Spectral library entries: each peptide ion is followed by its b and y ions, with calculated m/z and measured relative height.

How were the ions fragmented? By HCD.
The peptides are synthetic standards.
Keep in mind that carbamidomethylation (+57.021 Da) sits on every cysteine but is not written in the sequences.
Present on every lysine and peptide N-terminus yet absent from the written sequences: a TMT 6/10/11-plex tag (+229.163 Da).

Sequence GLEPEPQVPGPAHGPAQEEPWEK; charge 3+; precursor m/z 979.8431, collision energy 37
1704.854(1) y13+
1538.816(1) b13+
1536.764(2) y11+
1399.706(12) y10+
1342.684(8) y9+
1245.631(2) y8+
1233.668(3) b10+
1174.594(3) y7+
1079.593(24) b8+
1075.539(2) b19++
1046.536(5) y6+
980.525(100) b7+
946.497(2) b17++
929.968(10) y15++
917.493(9) y5+
882.468(1) b16++
881.442(2) y14++
852.931(2) y13++
852.466(3) b6+
798.423(3) b14++
788.450(47) y4+
769.912(4) b13++
768.886(6) y11++
755.414(51) b5+
691.398(4) y3+
626.371(4) b4+
529.318(55) b3+
505.318(11) y2+
400.276(14) b2+
376.276(25) y1+
287.192(8) b1+

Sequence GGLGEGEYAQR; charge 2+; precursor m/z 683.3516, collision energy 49
1079.512(3) y10+
1063.526(1) b9+
992.489(6) b8+
909.406(6) y8+
852.385(2) y7+
829.425(59) b7+
723.342(22) y6+
700.383(52) b6+
666.321(2) y5+
643.361(42) b5+
537.278(30) y4+
514.319(44) b4+
457.297(39) b3+
374.215(14) y3+
344.213(45) b2+
303.178(14) y2+
287.192(25) b1+
175.119(100) y1+

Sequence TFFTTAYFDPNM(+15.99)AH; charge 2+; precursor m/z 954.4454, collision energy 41
1323.646(13) b9+
1208.619(4) b8+
1061.551(17) b7+
898.487(39) b6+
827.450(32) b5+
726.402(28) b4+
625.355(33) b3+
585.245(6) y5+
488.192(3) y4+
478.286(41) b2+
374.149(5) y3+
331.218(36) b1+
227.114(26) y2+
156.077(100) y1+

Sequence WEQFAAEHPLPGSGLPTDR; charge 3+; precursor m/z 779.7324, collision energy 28
1228.595(17) b8+
1109.595(73) y11+
1091.536(67) b7+
1082.039(10) b18++
1012.542(10) y10+
962.493(10) b6+
925.475(10) b15++
899.458(97) y9+
891.456(7) b5+
820.419(7) b4+
802.405(7) y8+
719.869(70) b10++
673.351(3) b3+
663.327(17) b9++
623.831(13) y12++
614.801(100) b8++
555.301(13) y11++
488.246(7) y4+
450.233(23) y9++
175.119(17) y1+

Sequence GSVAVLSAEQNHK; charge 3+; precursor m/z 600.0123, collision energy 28
1285.695(15) b11+
1171.652(9) b10+
1043.593(40) b9+
1042.548(16) y7+
914.551(15) b8+
884.479(24) y5+
843.514(32) b7+
756.482(52) b6+
755.436(38) y4+
711.881(38) b12++
643.398(100) b5+
627.378(66) y3+
578.320(20) y8++
544.329(44) b4+
521.778(29) y7++
513.335(76) y2+
478.262(32) y6++
473.292(11) b3+
442.743(26) y5++
378.222(29) y4++
376.276(94) y1+
314.192(39) y3++
257.171(55) y2++

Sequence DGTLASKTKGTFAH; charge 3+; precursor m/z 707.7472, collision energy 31
948.064(18) b12++
889.509(18) y6+
889.022(14) y13++
874.530(8) b11++
860.512(6) y12++
824.006(6) b10++
809.988(4) y11++
795.495(6) b9++
753.446(5) y10++
717.927(6) y9++
687.387(14) b5+
616.866(4) b8++
616.350(5) b4+
566.342(8) b7++
532.251(6) y5+
503.266(5) b3+
345.197(12) b1+
227.114(23) y2+
156.077(100) y1+

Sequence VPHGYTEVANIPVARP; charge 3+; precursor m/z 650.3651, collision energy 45
1166.653(3) y11+
1065.605(4) y10+
1013.525(2) b7+
936.562(7) y9+
884.483(1) b6+
837.494(16) y8+
783.435(5) b5+
766.457(11) y7+
652.414(8) y6+
620.372(14) b4+
563.350(25) b3+
556.801(4) b8++
539.330(51) y5+
507.266(27) b7++
442.745(12) b6++
442.277(22) y4+
426.291(31) b2+
392.221(24) b5++
343.209(8) y3+
329.239(80) b1+
310.690(100) b4++
282.179(79) b3++
272.172(4) y2+
270.169(2) y5++
116.071(6) y1+

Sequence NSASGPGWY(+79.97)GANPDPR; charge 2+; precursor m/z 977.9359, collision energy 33
1683.700(13) b14+
1471.620(3) b12+
1453.590(1) y13+
1357.578(1) b11+
1309.536(1) y11+
1229.519(2) b9+
986.489(2) b8+
800.410(2) b7+
646.336(6) b5+
589.314(4) b4+
502.282(5) b3+
484.251(1) y4+
431.245(3) b2+
344.213(4) b1+
272.172(100) y2+
175.119(5) y1+